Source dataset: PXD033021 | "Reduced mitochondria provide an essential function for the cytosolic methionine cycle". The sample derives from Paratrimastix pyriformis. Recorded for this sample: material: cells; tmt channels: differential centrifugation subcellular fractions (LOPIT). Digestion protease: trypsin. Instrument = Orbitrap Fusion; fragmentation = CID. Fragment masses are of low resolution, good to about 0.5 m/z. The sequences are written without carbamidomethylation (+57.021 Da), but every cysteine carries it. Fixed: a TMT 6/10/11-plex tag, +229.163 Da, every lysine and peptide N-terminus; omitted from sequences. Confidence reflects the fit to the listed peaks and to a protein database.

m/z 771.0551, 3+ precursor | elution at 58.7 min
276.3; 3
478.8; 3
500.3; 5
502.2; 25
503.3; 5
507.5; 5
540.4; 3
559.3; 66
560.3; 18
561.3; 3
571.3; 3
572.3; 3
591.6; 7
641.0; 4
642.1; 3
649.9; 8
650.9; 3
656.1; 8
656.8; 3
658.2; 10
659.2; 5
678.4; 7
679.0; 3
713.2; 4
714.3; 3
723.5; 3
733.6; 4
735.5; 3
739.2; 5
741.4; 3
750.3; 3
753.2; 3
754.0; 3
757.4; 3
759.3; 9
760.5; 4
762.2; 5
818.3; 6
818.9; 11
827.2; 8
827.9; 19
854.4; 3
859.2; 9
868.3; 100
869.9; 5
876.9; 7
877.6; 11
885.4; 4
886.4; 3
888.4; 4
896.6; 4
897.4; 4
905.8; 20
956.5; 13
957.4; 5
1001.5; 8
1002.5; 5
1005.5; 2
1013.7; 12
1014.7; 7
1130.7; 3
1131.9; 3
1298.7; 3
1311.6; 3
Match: QAAAADQAGPAEGGQTVGPETR
Estimated probability: 99%
Other possibilities: none
PTMs: only the fixed ones; Molecular formula: C92[13C]4H156N29[15N]O36; Calculated monoisotopic mass: 2310.1403 Da; Error: +1.4 ppm; Residues whose order the peaks leave open: Q1-A3, A5-D6, P10-A11, G13-Q15, P19-E20, T21-R22
Interpreted peaks: 868.3: b17-H2O(2+), 559.3: y5, 502.2: y4, 905.8: b18(2+), 560.3: y5 13C, 956.5: b8, 1013.7: b9, 658.2: y6, 759.3: y7, 1001.5: y10, 827.2: b16(2+) or y17-NH3(2+), 649.9: y13(2+), 678.4: y14(2+), 1014.7: b9 13C, 957.4: b8 13C, 503.3: y4 13C, 1002.5: y10 13C, 500.3: b3, 659.2: y6 13C, 760.5: y7 13C, 885.4: b7, 757.4: b6, 276.3: y2, 886.4: b7 13C, 1298.7: y13, 571.3: b4, 741.4: y7-H2O, 1130.7: y11